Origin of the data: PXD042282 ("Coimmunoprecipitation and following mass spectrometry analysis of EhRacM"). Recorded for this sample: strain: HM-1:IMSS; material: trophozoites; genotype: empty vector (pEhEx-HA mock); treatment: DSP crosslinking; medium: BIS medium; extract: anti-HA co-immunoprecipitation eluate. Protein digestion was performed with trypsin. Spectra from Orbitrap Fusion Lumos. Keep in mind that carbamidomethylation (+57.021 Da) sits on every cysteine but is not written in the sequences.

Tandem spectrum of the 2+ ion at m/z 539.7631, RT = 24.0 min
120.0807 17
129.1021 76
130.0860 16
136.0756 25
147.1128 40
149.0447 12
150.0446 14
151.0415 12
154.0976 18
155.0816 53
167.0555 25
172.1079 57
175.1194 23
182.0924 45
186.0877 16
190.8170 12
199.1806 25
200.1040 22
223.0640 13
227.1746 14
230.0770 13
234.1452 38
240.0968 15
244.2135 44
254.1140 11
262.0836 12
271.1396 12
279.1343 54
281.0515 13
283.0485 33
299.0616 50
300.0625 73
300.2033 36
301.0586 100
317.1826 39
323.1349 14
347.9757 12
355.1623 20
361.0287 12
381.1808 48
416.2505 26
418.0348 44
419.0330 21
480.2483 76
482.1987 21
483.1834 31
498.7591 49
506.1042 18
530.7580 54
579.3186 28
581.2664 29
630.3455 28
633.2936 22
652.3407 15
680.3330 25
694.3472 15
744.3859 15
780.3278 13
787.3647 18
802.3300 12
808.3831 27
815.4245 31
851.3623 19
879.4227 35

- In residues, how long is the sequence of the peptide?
  10 amino acid residues.

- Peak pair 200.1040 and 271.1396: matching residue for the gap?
  They sit 71.0356 apart, and that matches alanine (A) (residue mass 71.0371).

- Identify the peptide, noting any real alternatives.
  QAANDVVM[Oxidation]SK (prob. 99%)

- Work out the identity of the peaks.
  129.10,y1-H2O
130.09,y1-NH3
147.11,y1
172.11,a2
182.09,b2-H2O
200.10,b2
234.15,y2
254.11,b3-NH3
271.14,b3
317.18,y3-CH4SO
381.18,y3
416.25,y4-CH4SO
480.25,y4
482.20,b5-H2O
483.18,b5-NH3
530.76,p-H2O 2+
579.32,y5
581.27,b6-H2O
630.35,y6-CH4SO
680.33,b7-H2O
694.35,y6
744.39,y7-CH4SO
808.38,y7
815.42,y8-CH4SO
879.42,y8

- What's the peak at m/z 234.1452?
  That's y2 at m/z 234.1452, in other words the last 2 residues (SK), charge 1+.